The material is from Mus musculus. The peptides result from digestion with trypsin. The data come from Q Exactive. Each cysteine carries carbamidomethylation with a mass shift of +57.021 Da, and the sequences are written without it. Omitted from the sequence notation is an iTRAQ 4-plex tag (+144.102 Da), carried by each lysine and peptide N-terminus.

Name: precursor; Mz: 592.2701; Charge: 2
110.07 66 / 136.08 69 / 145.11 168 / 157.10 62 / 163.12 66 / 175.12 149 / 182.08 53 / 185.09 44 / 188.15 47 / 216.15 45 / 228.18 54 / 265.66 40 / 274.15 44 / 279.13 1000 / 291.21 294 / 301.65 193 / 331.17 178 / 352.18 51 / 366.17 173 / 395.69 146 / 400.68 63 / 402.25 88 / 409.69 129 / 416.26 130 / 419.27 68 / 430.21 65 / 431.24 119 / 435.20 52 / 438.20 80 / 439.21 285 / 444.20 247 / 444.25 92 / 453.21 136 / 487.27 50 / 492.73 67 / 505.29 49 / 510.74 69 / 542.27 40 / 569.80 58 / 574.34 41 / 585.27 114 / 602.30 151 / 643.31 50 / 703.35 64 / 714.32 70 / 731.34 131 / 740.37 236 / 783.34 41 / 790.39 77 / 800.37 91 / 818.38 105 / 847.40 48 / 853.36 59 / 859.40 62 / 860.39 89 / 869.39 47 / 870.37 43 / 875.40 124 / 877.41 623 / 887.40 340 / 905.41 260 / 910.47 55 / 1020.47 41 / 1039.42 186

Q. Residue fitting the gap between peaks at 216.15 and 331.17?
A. The observed gap, 115.02, agrees with the residue mass of aspartate (D), 115.03.

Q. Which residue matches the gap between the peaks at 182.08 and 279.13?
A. The difference is 97.05, which corresponds to proline (P), residue mass 97.05.

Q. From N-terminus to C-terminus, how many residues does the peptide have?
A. Residue count: 9.

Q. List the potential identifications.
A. ADRDESSPY
P(correct): 0.99

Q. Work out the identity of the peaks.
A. 182.08 y1 +Y | 279.13 y2 +P | 853.36 y7 | 216.15 b1 +A | 331.17 b2 +D | 487.27 b3 +R | 602.30 b4 +D | 301.65 b4++ | 731.34 b5 +E | 366.17 b5++ | 818.38 b6 +S | 409.69 b6++ | 905.41 b7 +S | 585.27 b4-NH3 | 714.32 b5-NH3 | 800.37 b6-H2O | 400.68 b6-H2O++ | 887.40 b7-H2O | 444.20 b7-H2O++ | 492.73 b8-H2O++ | 188.15 a1 | 703.35 a5 | 790.39 a6 | 877.41 a7 | 157.10 int SP-CO | 185.09 int SP | 136.08 immonium Y | 145.11 tag ion

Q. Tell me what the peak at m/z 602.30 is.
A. m/z 602.30 is due to b4, that is, the first 4 residues (ADRD), charge 1+.

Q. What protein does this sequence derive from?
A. Small ribosomal subunit protein uS11 (Rps14, P62264), residues 64 to 72.